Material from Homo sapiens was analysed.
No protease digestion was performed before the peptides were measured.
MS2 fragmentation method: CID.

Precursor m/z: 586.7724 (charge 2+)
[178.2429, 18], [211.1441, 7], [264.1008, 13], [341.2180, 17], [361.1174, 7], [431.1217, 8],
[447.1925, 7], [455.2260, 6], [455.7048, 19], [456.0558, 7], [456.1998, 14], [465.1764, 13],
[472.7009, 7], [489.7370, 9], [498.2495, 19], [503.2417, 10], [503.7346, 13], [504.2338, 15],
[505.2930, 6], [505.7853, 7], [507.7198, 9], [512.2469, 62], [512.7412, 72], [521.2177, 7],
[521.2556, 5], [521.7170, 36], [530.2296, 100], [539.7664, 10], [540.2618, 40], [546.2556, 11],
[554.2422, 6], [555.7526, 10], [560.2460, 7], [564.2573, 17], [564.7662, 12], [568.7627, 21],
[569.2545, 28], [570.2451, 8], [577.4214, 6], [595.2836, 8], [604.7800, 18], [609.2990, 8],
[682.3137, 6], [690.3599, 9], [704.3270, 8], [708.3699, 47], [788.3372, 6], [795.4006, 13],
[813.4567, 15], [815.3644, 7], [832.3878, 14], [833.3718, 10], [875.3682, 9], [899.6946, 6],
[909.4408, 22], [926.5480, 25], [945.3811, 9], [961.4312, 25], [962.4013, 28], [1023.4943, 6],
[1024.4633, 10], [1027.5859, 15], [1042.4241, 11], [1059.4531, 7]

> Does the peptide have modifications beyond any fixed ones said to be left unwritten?
Negative.

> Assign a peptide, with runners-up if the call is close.
IPSSSHVSNNM
Confidence: 0.99

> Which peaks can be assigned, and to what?
530.2296 y10(2+), 512.2469 b10(2+), 708.3699 b7, 521.7170 y10-NH3(2+), 962.4013 y9, 909.4408 b9, 504.2338 b10-NH3(2+)+i, 465.1764 y4, 264.1008 y2, 795.4006 b8, 503.7346 b10-NH3(2+), 1042.4241 y10-NH3, 503.2417 b10-H2O(2+), 875.3682 y8, 945.3811 y9-NH3, 690.3599 b7-H2O, 595.2836 int(PSSSHV), 609.2990 b6, 211.1441 b2, 361.1174 y3-NH3, 1059.4531 y10, 472.7009 y9-H2O(2+), 455.2260 b9(2+), 788.3372 y7, 1023.4943 b10
Another precursor seems to contribute: IVEQDTM(+15.99)PPK, 2+, precursor 587.30. Ions: 341.2180 y3, 704.3270 y6, 832.3878 y7, 833.3718 b7, 961.4312 y8